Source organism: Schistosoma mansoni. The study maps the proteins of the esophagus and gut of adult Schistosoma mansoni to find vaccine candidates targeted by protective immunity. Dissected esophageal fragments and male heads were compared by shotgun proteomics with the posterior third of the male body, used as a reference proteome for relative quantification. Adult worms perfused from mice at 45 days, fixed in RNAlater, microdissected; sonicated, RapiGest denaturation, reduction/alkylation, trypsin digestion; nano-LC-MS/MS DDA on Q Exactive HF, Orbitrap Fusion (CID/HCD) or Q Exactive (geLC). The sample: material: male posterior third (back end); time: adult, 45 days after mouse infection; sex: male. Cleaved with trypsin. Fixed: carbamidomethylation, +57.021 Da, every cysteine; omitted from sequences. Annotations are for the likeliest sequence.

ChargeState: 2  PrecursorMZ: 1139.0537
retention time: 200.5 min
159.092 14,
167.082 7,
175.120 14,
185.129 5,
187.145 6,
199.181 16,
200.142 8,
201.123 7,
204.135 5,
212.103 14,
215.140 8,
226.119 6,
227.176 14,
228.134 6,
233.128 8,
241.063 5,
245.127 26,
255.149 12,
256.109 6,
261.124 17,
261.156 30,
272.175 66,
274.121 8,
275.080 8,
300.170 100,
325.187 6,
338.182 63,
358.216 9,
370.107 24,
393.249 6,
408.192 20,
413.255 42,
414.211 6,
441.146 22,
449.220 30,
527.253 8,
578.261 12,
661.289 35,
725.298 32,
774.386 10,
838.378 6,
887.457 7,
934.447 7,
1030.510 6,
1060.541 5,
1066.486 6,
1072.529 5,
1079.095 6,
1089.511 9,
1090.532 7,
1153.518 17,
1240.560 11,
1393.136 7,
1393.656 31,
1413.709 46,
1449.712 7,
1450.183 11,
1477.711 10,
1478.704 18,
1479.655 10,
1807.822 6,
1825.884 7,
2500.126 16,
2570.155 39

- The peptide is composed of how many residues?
  A total of 20 residues.

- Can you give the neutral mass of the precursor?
  Neutral mass = 2 × (m/z − 1.00728) = 2276.093 Da.

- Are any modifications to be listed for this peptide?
  Yes, the peptide has oxidation on M14.

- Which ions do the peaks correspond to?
  imm W = 159.092, y2 = 204.135, y3 = 261.156, a2 = 272.175, b2 = 300.170, internal PNL = 325.187, b3 = 413.255, y5 = 449.220, y6 = 578.261, y7 = 725.298, y8-CH4SO = 774.386, y8 = 838.378, y9-NH3 = 934.447, y10 = 1066.486, y11 = 1153.518, y14-CH4SO = 1413.709, y14 = 1477.711, y14+i = 1478.704

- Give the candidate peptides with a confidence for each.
  WLLLCNPNLSDLIM[Oxidation]EGMGGK - firm, 99%